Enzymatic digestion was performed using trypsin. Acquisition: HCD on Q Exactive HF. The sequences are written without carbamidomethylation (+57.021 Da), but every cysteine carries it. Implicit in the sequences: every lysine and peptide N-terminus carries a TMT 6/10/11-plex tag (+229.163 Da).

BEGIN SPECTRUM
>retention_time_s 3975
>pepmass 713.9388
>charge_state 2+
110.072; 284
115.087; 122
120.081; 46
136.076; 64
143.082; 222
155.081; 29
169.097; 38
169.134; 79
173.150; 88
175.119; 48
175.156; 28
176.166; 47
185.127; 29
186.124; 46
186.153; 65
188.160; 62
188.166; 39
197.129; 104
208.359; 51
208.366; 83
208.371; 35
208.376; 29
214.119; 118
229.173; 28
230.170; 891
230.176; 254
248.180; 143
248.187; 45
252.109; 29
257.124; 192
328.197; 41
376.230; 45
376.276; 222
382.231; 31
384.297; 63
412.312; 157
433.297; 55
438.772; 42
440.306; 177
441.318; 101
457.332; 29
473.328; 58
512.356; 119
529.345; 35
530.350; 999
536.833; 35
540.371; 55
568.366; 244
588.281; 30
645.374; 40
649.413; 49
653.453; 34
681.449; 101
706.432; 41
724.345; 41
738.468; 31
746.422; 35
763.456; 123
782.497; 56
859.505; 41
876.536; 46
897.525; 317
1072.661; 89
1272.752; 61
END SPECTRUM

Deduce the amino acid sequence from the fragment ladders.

From precursor m/z 713.9388 and charge 2+, the neutral mass comes to 1425.863 Da.

y fragments, read from the C-terminus, starting with one water and one proton (19.018):
y1 376.276: +357.258 = K(+229.16)
y2 433.297: +57.021 = G
y3 530.350: +97.053 = P
y4 645.374: +115.024 = D
y5 746.422: +101.048 = T
y6 859.505: +113.083 = L/I
From the final y ion to the whole peptide (MH+): 567.37 = a gap, not read here

The b ions, taken from the N-terminus, build up from a proton (1.007):
b2 440.306: +439.299 = possibly L/I + P, after taking off the terminal +229.16 (order not shown)
b3 568.366: +128.060 = Q
b4 681.449: +113.083 = L/I
b5 782.497: +101.048 = T
b6 897.525: +115.028 = D
The whole peptide (MH+ - H2O) lies 511.33 above the last b ion, matching a gap, not read here

That gives [439.299]QLTDPGK; these steps do not settle the rest. Leu and Ile weigh the same, so both are written L.

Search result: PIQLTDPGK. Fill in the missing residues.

[TMT6plex]-PI weighs 439.300, for the gap of 439.299.
Total: 1425.860 Da calculated, 1425.863 Da from the precursor.

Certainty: 99%
Annotation: {"230.170": "whole tag", "376.276": "y1", "412.312": "a2", "433.297": "y2", "440.306": "b2", "530.350": "y3", "540.371": "a3", "568.366": "b3", "645.374": "y4", "653.453": "a4", "681.449": "b4", "746.422": "y5", "782.497": "b5", "859.505": "y6", "897.525": "b6"}